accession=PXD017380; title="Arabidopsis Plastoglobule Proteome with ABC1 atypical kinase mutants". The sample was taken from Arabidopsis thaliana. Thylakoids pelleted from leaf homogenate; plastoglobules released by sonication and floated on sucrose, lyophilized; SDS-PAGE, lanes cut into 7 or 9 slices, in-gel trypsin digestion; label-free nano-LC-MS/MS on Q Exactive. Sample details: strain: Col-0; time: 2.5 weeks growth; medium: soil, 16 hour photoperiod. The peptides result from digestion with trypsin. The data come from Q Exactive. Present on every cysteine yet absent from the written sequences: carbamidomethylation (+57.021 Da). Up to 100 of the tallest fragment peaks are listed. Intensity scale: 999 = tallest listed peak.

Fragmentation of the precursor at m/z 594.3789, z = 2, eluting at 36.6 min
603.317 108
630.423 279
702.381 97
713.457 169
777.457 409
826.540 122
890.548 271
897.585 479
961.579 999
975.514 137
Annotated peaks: 630.423 y6, 777.457 y7 +M[Oxidation], 890.548 y8 +L, 961.579 y9 +A, 713.457 y7-CH4SO, 826.540 y8-CH4SO
Sequence: LIALM[Oxidation]SAIVLK (90%)
PTMs: oxidation on M5; Theoretical neutral mass: 1186.7359 Da; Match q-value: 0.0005; Residues whose order the peaks leave open: S6-K11